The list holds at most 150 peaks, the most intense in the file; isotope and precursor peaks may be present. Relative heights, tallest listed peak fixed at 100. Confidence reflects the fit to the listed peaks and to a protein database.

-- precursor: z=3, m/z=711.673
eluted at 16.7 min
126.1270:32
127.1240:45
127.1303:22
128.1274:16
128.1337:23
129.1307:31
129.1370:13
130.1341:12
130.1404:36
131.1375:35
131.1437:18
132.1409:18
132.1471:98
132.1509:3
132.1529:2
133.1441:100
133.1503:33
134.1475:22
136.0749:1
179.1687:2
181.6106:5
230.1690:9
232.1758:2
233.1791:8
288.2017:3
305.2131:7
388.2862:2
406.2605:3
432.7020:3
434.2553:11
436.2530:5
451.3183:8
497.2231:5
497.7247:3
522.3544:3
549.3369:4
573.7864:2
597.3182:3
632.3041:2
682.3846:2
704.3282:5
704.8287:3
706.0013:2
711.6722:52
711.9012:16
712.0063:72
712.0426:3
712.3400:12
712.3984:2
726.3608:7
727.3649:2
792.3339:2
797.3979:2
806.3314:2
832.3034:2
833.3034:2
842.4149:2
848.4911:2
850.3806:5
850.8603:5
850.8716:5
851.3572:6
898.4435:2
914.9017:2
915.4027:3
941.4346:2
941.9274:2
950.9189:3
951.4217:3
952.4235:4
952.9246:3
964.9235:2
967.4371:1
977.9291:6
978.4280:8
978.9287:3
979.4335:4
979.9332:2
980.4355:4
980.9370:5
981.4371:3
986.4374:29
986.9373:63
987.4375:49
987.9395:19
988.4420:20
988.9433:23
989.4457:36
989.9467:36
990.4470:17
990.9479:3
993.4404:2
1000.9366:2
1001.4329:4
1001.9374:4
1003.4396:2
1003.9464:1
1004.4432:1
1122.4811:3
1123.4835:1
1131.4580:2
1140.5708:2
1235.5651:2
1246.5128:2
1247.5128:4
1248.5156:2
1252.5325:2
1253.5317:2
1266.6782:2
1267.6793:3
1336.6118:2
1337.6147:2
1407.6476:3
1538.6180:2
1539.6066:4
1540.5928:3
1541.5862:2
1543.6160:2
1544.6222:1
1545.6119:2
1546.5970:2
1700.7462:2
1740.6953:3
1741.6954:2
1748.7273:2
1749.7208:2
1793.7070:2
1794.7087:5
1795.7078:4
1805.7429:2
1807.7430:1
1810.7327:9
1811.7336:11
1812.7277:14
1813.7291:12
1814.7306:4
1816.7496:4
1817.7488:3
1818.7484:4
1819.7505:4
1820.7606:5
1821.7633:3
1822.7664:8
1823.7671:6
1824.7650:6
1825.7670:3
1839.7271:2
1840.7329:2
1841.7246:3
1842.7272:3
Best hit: [TMTpro]-EYEATLEEC[Carbamidomethyl]C[Carbamidomethyl]AK[TMTpro] plus a sodium ion in place of a proton (+21.982 Da), site not determined [strong]
From protein: Albumin (ALB, P02769)
Protein positions: 375-386
Species: Bos taurus
Precursor neutral mass: 2131.997 Da
Marked peaks: 451.3183: y1, 522.3544: y2, 682.3846: y3, 842.4149: y4, 993.4404: y5, 497.2231: y5^2, 1122.4811: y6, 1235.5651: y7, 1336.6118: y8, 1407.6476: y9, 704.3282: y9^2, 850.3806: y11^2, 434.2553: b1, 597.3182: b2, 726.3608: b3, 797.3979: b4, 898.4435: b5, 1140.5708: b7, 406.2605: a1, 706.0013: p-NH3^3, 711.6722: p^3, 136.0749: Y immonium, 305.2131: cleaved tag, 126.1270: reporter ion, 127.1240: reporter ion, 127.1303: reporter ion, 128.1274: reporter ion, 128.1337: reporter ion, 129.1307: reporter ion, 129.1370: reporter ion, 130.1341: reporter ion, 130.1404: reporter ion, 131.1375: reporter ion, 131.1437: reporter ion, 132.1409: reporter ion, 132.1471: reporter ion, 132.1509: reporter ion, 132.1529: reporter ion, 133.1441: reporter ion, 133.1503: reporter ion, 134.1475: reporter ion, 497.7247: y5^2 iso1, 704.8287: y9^2 iso1, 712.0063: p^3 iso1, 712.3400: p^3 iso2, 727.3649: b3 iso1, 1123.4835: y6 iso1, 1337.6147: y8 iso1

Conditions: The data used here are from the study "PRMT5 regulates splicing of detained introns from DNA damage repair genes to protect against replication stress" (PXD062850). Material from Homo sapiens was analysed. Recorded for this sample: material: Merkel cell carcinoma cells. Proteins were proteolysed with trypsin. Run on Orbitrap Eclipse, fragmented with HCD.